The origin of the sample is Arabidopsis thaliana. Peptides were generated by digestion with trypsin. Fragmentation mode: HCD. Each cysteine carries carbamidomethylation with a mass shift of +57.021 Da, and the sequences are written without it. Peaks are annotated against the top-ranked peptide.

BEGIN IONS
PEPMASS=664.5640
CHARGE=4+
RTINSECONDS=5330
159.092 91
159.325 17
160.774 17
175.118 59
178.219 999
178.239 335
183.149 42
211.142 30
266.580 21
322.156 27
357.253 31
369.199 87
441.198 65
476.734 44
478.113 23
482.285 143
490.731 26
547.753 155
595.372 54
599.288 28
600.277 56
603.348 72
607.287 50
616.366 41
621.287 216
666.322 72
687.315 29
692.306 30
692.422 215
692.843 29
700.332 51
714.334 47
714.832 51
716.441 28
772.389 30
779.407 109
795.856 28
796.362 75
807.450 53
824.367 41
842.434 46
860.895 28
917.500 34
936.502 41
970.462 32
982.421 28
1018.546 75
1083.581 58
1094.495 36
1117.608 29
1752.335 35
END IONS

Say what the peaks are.
621.287: b12^2
692.422: y6
547.753: b11^2
482.285: y4
159.092: W immonium
369.199: y3
441.198: b9^2
175.118: y1
600.277: b6
595.372: y5
807.450: y7
714.832: b13^2 M+1
714.334: b13^2
936.502: y8
824.367: b8
1094.495: b11
687.315: b7
795.856: b14^2
982.421: b17^2
490.731: b10^2

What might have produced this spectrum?
DRVGGDSHGVNFWYEEDPLIGHR
Conf.: 0.99

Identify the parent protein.
DDT domain-containing protein DDR4 (DDR4, F4IDY7), residues 277 to 299; number of other genes with the same peptide: 3.

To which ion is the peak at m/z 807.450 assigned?
The signal at m/z 807.450 corresponds to y7, namely the last 7 residues (DPLIGHR), charge 1+.

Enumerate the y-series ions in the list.
y1, y3, y4, y5, y6, y7 and y8.